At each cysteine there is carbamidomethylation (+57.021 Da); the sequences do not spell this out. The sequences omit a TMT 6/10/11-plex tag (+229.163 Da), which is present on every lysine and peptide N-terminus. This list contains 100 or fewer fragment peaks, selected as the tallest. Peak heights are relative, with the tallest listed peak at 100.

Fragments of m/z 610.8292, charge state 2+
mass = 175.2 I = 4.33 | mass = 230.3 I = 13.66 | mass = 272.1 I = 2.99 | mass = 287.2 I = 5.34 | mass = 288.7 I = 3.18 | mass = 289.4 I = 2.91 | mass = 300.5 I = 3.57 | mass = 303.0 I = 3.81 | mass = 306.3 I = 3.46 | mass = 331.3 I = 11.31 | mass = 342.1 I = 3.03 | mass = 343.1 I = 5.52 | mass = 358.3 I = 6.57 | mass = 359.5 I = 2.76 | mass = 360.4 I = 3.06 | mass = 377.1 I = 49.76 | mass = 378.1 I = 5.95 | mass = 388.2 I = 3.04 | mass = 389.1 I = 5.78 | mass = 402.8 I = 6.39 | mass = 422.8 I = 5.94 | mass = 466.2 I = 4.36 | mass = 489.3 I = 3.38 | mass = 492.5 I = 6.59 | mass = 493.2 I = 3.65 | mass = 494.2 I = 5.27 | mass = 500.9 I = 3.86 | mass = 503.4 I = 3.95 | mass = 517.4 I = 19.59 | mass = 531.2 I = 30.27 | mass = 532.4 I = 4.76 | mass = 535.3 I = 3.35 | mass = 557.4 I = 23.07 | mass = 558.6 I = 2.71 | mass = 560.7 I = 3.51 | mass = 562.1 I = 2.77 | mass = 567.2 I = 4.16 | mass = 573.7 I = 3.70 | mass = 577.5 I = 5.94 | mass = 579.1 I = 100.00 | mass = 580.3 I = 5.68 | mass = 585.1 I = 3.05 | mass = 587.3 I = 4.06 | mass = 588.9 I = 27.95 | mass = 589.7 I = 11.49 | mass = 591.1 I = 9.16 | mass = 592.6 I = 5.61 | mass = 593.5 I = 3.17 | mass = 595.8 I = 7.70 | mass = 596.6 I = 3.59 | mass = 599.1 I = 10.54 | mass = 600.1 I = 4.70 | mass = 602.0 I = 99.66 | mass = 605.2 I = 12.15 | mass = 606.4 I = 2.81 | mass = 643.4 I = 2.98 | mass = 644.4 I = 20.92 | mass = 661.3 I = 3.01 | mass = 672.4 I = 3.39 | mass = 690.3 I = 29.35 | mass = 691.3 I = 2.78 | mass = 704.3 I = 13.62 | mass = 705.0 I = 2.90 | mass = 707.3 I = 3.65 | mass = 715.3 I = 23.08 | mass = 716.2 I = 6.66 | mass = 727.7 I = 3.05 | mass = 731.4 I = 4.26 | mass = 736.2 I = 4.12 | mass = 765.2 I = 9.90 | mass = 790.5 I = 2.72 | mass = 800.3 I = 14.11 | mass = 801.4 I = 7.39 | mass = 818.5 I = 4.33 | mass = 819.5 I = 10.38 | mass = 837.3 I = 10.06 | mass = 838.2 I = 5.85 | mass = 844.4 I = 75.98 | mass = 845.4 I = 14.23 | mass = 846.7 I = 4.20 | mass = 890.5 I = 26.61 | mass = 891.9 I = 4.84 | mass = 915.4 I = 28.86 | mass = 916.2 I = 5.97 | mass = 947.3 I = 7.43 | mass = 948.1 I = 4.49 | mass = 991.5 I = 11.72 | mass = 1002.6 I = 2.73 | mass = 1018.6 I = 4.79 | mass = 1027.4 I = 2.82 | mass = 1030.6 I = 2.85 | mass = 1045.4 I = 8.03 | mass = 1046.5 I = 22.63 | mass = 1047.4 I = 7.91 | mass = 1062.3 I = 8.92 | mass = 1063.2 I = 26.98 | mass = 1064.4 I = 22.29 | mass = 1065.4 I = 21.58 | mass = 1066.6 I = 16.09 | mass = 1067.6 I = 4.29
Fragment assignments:
mz,ion
175.2,y1 +R
377.1,y3 +AM
690.3,y6 +LAE
890.5,y8 +AE
531.2,b3 +TAE
644.4,b4 +L
715.3,b5 +A
844.4,b6 +E
915.4,b7 +A
1046.5,b8 +M
672.4,y6-H2O
602.0,prec-H2O++
378.1,y3 13C
532.4,b3 13C
691.3,y6 13C
716.2,b5 13C
845.4,b6 13C
916.2,b7 13C
1047.4,b8 13C
Ranked matches: {"TAELAEAMR": "99%"}
PTMs: only the fixed ones
Molecular formula: C48[13C]4H90N13[15N]O17S
Calculated mass: 1219.6434 Da
Error: +0.4 ppm
Share of listed intensity explained: 41%
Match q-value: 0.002
Protein match: Contactin-associated protein 1 (Cntnap1, O54991)
Residues: 1233-1241
Precursor neutral mass: 1219.644 Da
Termini: one end was not made by the enzyme
Residues whose order the peaks leave open: A2-E3

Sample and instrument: Organisms in this study: Homo sapiens and Mus musculus. Sample conditions: material: hippocampus; tmt channels: Ubqln2 knockout and wild type littermates mixed; method: TMT10-plex SPS-MS3, Orbitrap Fusion; fraction: 1. Proteolysis: trypsin. Fragmentation was done with CID. MS2 resolution: low (0.5 m/z tolerance).